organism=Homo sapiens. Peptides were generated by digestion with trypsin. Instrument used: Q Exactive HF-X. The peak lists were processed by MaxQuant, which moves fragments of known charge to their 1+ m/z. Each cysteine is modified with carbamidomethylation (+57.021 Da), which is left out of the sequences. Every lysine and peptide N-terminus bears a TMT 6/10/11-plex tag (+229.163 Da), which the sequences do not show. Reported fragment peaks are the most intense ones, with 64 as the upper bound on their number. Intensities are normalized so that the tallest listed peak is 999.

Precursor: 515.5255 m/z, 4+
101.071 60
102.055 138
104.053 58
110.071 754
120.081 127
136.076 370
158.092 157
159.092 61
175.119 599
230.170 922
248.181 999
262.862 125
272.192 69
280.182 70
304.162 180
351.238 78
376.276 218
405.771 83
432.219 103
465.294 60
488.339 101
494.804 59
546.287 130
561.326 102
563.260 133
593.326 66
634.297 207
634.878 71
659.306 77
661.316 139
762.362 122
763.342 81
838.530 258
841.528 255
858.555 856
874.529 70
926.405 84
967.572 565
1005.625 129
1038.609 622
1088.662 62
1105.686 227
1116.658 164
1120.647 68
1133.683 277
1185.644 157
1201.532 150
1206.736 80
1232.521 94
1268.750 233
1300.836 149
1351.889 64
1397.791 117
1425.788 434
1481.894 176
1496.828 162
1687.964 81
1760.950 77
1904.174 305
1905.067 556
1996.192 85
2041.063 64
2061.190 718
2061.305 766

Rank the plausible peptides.
RKDFQYEAMQER [0.99]

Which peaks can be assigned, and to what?
y1 +R = 175.119, y2 +E = 304.162, y3 +Q = 432.219, y4 +M = 563.260, y5 +A = 634.297, y6 +E = 763.342, y7 +Y = 926.405, y9 +FQ = 1201.532, b3 +RKD = 858.555, b4 +F = 1005.625, b5 +Q = 1133.683, b7 +YE = 1425.788, b8 +A = 1496.828, y1-NH3 = 158.092, b3-NH3 = 841.528, b4-NH3^2 = 494.804, b5-NH3 = 1116.658, a5 = 1105.686, a7 = 1397.791, Q immonium = 101.071, E immonium = 102.055, M immonium = 104.053, F immonium = 120.081, Y immonium = 136.076, whole tag = 230.170

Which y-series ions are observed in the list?
y1, y2, y3, y4, y5, y6, y7 and y9.

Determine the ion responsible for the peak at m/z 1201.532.
m/z 1201.532 is due to y9, that is, the last 9 residues (FQYEAMQER), charge 1+.

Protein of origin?
Tuftelin-interacting protein 11 (TFIP11, Q9UBB9), residues 740 to 751.

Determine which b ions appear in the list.
b3, b4, b5, b7 and b8.